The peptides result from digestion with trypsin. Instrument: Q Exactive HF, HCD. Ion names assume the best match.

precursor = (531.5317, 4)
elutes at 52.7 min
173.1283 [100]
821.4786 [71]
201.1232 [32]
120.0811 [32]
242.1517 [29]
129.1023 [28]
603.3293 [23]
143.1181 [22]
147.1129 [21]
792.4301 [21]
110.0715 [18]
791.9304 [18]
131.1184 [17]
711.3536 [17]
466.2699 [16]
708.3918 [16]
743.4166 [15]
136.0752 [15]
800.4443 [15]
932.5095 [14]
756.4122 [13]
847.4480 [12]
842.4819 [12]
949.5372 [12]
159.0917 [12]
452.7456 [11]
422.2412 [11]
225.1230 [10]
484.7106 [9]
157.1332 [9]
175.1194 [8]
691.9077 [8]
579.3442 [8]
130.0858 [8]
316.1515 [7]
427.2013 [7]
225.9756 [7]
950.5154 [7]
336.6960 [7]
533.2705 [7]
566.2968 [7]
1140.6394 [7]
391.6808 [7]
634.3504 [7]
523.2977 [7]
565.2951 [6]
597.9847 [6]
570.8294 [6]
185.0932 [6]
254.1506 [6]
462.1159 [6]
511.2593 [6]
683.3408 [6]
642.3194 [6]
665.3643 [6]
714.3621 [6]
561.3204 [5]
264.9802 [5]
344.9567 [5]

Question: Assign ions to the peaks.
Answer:
y1: 147.11
y3: 422.24
y5++: 336.70
y6: 743.42
y7: 842.48
y10: 1140.64
y10++: 570.83
y13++: 756.41
y14++: 791.93
y16+++: 603.33
y16++++: 452.75
b2: 201.12
b3: 316.15
y1-H2O: 129.10
y1-NH3: 130.09
y15-NH3++: 847.45
a2: 173.13
imm H: 110.07
imm F: 120.08
y14++ isotope: 792.43

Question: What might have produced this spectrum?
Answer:
1. TVDPQASFHNALVAHLFQK | 0.99